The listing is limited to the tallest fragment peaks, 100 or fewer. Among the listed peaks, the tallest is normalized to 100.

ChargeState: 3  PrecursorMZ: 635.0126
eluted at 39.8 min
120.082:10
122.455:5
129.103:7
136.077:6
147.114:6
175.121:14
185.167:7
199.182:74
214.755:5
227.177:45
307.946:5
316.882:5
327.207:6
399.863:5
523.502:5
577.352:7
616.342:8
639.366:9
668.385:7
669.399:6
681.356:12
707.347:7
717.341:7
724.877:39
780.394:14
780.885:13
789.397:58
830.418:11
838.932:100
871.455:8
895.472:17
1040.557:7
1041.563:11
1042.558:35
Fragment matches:
Imm-F: 120.082
y1: 175.121
a2: 199.182
b2: 227.177
y5-NH3: 639.366
y11++: 681.356
y12++: 724.877
y13-H2O++: 780.394
y13-NH3++: 780.885
y13++: 789.397
y14-NH3++: 830.418
y14++: 838.932
y15++: 895.472
Assignment: LLVESMNAFLEPIRDR (confidence 90%)
Measured neutral mass: 1902.016 Da

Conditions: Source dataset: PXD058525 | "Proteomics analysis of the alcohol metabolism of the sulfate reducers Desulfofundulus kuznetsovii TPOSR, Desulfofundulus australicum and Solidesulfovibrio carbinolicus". Conditions of this sample: material: cells; genotype: wild type; treatment: electron donor: methanol; dose: 20 mM; medium: sulfate basal medium with cobalt and vitamin B12; time: mid-exponential phase. Protease used: trypsin. Measured on Orbitrap Exploris 480 (HCD).